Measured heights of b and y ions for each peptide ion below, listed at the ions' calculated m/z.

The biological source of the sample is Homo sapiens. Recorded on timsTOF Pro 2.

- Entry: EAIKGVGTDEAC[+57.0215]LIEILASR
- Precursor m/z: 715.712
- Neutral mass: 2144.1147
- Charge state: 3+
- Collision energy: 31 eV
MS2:
- 223.640 (0.74) <y4 2+>
- 262.151 (0.34) <y2>
- 314.171 (0.24) <b3>
- 333.188 (0.33) <y3>
- 344.703 (0.54) <y6 2+>
- 436.230 (0.25) <b9 2+>
- 442.266 (0.17) <b4>
- 446.272 (0.94) <y4>
- 499.287 (0.14) <b5>
- 500.751 (0.62) <b10 2+>
- 536.269 (0.08) <b11 2+>
- 537.802 (0.39) <y9 2+>
- 559.356 (0.96) <y5>
- 598.356 (0.25) <b6>
- 616.285 (0.34) <b12 2+>
- 655.377 (0.13) <b7>
- 672.827 (0.08) <b13 2+>
- 688.399 (1.00) <y6>
- 729.369 (0.26) <b14 2+>
- 756.425 (0.06) <b8>
- 793.890 (0.20) <b15 2+>
- 801.483 (0.64) <y7>
- 850.432 (0.50) <b16 2+>
- 871.452 (0.16) <b9>
- 914.567 (0.33) <y8>
- 1000.495 (0.06) <b10>
- 1071.532 (0.18) <b11>
- 1074.598 (0.07) <y9>
- 1231.562 (0.31) <b12>
- 1344.646 (0.19) <b13>

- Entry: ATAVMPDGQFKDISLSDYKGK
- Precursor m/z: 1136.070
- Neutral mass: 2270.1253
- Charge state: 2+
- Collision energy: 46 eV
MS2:
- 343.198 (0.55) <b4>
- 495.293 (0.69) <y4>
- 610.320 (0.65) <y5>
- 686.318 (0.24) <b7>
- 697.352 (0.22) <y6>
- 871.398 (1.00) <b9>
- 1146.561 (0.18) <b11>
- 1253.674 (0.22) <y11>
- 1374.672 (0.18) <b13>
- 1574.788 (0.58) <b15>

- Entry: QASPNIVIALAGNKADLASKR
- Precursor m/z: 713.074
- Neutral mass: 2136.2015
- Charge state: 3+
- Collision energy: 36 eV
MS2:
- 200.103 (0.41) <b2>
- 287.135 (0.43) <b3>
- 303.214 (0.16) <y2>
- 384.188 (0.25) <b4>
- 390.246 (0.37) <y3>
- 444.767 (0.27) <y8 2+>
- 461.283 (0.08) <y4>
- 501.788 (0.34) <y9 2+>
- 530.299 (0.35) <y10 2+>
- 565.817 (0.42) <y11 2+>
- 574.367 (0.42) <y5>
- 622.359 (0.35) <y12 2+>
- 657.878 (0.63) <y13 2+>
- 689.394 (0.15) <y6>
- 689.396 (0.42) <b14 2+>
- 710.383 (0.16) <b7>
- 714.420 (0.78) <y14 2+>
- 760.431 (0.56) <y7>
- 763.954 (1.00) <y15 2+>
- 820.496 (0.58) <y16 2+>
- 823.467 (0.15) <b8>
- 877.518 (0.20) <y17 2+>
- 888.526 (0.28) <y8>
- 926.044 (0.53) <y18 2+>
- 969.560 (0.35) <y19 2+>
- 1002.569 (0.07) <y9>
- 1005.079 (0.56) <y20 2+>
- 1059.591 (0.45) <y10>
- 1078.625 (0.17) <b11>
- 1130.628 (0.53) <y11>
- 1243.712 (0.49) <y12>
- 1314.749 (0.09) <y13>
- 1427.833 (0.15) <y14>
- 1526.901 (0.34) <y15>

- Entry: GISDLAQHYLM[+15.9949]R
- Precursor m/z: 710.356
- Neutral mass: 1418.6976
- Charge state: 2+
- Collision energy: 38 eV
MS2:
- 373.172 (1.00) <b4>
- 435.238 (0.24) <y3>
- 486.256 (0.53) <b5>
- 557.293 (0.47) <b6>
- 598.302 (0.65) <y4>
- 685.352 (0.80) <b7>
- 735.361 (0.46) <y5>
- 822.410 (0.26) <b8>
- 863.419 (0.62) <y6>
- 934.456 (0.85) <y7>
- 985.474 (0.18) <b9>
- 1047.540 (0.12) <y8>
- 1098.558 (0.26) <b10>
- 1162.567 (0.36) <y9>
- 1245.593 (0.28) <b11>
- 1249.599 (0.11) <y10>

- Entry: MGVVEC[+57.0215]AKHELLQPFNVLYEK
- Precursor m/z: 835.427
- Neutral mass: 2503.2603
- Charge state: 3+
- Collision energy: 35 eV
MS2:
- 276.155 (0.37) <y2>
- 288.138 (1.00) <b3>
- 387.206 (0.17) <b4>
- 439.219 (0.30) <y3>
- 456.745 (0.09) <y7 2+>
- 505.271 (0.34) <y8 2+>
- 506.739 (0.17) <b9 2+>
- 516.249 (0.21) <b5>
- 552.303 (0.40) <y4>
- 569.301 (0.28) <y9 2+>
- 571.260 (0.23) <b10 2+>
- 627.802 (0.39) <b11 2+>
- 651.371 (0.60) <y5>
- 676.279 (0.47) <b6>
- 684.344 (0.49) <b12 2+>
- 748.373 (0.70) <b13 2+>
- 765.414 (0.84) <y6>
- 796.900 (0.16) <b14 2+>
- 912.483 (0.09) <y7>
- 976.990 (0.10) <b17 2+>
- 995.017 (0.59) <y16 2+>
- 1009.535 (0.82) <y8>
- 1033.532 (0.23) <b18 2+>
- 1059.538 (0.17) <y17 2+>
- 1109.072 (0.55) <y18 2+>
- 1137.594 (0.08) <y9>
- 1141.513 (0.46) <b10>
- 1187.117 (0.48) <y20 2+>
- 1363.762 (0.45) <y11>
- 1367.681 (0.17) <b12>
- 1492.805 (0.20) <y12>
- 1495.740 (0.45) <b13>

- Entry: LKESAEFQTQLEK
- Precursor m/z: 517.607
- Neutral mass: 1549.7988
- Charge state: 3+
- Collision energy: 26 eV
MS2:
- 276.155 (0.28) <y2>
- 329.674 (0.31) <b6 2+>
- 371.229 (0.55) <b3>
- 389.239 (0.62) <y3>
- 403.208 (0.47) <b7 2+>
- 458.261 (1.00) <b4>
- 517.298 (0.30) <y4>
- 517.761 (0.57) <b9 2+>
- 529.298 (0.14) <b5>
- 618.346 (0.92) <y5>
- 638.333 (0.30) <b11 2+>
- 658.341 (0.77) <b6>
- 702.854 (0.32) <b12 2+>
- 719.365 (0.54) <y12 2+>
- 746.404 (0.35) <y6>
- 805.409 (0.80) <b7>
- 893.473 (0.18) <y7>
- 1162.574 (0.91) <b10>